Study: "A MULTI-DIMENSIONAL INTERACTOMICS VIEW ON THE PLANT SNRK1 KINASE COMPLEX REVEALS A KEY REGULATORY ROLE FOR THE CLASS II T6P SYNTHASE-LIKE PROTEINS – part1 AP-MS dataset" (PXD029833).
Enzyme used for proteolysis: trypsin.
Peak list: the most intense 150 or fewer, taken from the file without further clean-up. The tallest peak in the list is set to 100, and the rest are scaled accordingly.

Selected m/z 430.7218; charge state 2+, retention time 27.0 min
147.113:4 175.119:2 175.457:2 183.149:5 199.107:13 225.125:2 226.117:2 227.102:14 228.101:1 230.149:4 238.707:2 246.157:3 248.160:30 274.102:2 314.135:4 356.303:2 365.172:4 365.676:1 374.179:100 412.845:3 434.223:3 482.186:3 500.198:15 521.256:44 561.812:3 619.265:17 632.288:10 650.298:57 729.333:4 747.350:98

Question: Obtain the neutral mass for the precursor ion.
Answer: M = (m/z − 1.00728) × 2 = 859.429 Da.

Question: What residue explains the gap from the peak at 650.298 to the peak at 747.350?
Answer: Subtraction gives 97.052, which matches the residue mass of proline (P) (97.053).

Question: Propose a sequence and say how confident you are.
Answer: IPESGETK
Confidence: very strong, 99%

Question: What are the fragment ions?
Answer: 147.113: y1; 248.160: y2; 434.223: y4; 521.256: y5; 650.298: y6; 747.350: y7; 374.179: y7²⁺; 230.149: y2-H2O; 632.288: y6-H2O; 729.333: y7-H2O; 365.172: y7-H2O²⁺; 183.149: a2; 199.107: internal-PE-CO; 227.102: internal-PE; 274.102: internal-ESG; 314.135: internal-PES; 500.198: internal-PESGE; 365.676: y7-H2O²⁺ isotope

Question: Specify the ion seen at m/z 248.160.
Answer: For m/z 248.160, the assignment is y2: the last 2 residues (TK), charge 1+.

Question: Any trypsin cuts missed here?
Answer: The peptide contains none.